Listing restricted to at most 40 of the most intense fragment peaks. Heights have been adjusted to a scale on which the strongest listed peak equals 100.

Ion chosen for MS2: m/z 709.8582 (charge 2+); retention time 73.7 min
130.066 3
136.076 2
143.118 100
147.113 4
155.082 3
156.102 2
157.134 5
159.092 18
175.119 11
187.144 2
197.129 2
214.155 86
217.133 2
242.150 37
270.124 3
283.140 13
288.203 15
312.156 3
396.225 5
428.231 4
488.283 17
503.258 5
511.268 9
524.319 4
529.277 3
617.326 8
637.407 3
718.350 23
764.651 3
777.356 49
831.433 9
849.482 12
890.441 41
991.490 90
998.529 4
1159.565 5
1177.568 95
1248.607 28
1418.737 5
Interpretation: [+57.0215]-LAWTIC[+57.0215]EAELR
Conf.: 80%
Could also be: anything else, 20%
Observed mass: 1417.702 Da
Labelled peaks:
175.119 → y1
288.203 → y2
488.283 → y4
617.326 → y5
777.356 → y6
890.441 → y7
991.490 → y8
1177.568 → y9
1248.607 → y10
242.150 → b2
428.231 → b3
529.277 → b4
1159.565 → y9-H2O
511.268 → b4-H2O
143.118 → a1
214.155 → a2
159.092 → immonium W

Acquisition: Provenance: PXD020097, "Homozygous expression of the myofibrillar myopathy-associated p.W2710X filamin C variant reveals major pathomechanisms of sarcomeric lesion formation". Taxon: Mus musculus. Sample details: material: soleus muscle fiber sarcoplasm, laser-microdissected; extract: tryptic digest. The protease used was trypsin. Recorded on Q Exactive.